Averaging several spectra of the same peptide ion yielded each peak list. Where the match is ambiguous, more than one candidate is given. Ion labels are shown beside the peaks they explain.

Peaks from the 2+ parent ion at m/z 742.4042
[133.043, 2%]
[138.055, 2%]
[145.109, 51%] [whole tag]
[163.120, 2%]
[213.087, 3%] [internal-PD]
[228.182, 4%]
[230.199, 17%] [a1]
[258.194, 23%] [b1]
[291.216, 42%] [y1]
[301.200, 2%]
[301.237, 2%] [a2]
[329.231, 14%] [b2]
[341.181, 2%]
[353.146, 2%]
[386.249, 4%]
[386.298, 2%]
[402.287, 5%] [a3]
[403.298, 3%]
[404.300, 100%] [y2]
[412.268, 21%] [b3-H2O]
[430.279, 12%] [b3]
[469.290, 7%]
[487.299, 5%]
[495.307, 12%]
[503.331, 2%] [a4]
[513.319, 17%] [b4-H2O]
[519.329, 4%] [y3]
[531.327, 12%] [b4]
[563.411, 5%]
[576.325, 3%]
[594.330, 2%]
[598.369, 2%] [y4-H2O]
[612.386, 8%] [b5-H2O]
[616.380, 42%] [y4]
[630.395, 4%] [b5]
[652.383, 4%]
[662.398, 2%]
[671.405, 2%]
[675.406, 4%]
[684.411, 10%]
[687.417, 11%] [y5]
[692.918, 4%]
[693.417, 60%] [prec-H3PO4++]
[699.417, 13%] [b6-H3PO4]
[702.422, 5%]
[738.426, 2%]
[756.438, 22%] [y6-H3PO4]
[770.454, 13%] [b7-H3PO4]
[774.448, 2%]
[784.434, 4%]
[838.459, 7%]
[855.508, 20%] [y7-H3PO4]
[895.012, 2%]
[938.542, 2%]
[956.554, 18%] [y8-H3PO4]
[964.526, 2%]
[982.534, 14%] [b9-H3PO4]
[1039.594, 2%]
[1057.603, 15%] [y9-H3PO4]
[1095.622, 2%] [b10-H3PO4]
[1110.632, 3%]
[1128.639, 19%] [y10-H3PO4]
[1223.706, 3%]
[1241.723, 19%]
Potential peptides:
- (itraq4)-LATTVS(ph)APDLK(itraq4) (prob. 0.99)
Mods: an iTRAQ 4-plex tag on the N-terminus, phosphorylation on S6 and an iTRAQ 4-plex tag on K11
Formula: C57[13C]6H111N14[15N]2O22P
Calculated monoisotopic mass: 1482.7938 Da
Explained intensity: 81%
Backbone bonds with an ion: 10 of 10
Order taken from the database: none

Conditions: The sample was prepared from Mus musculus. The fragments were produced by HCD.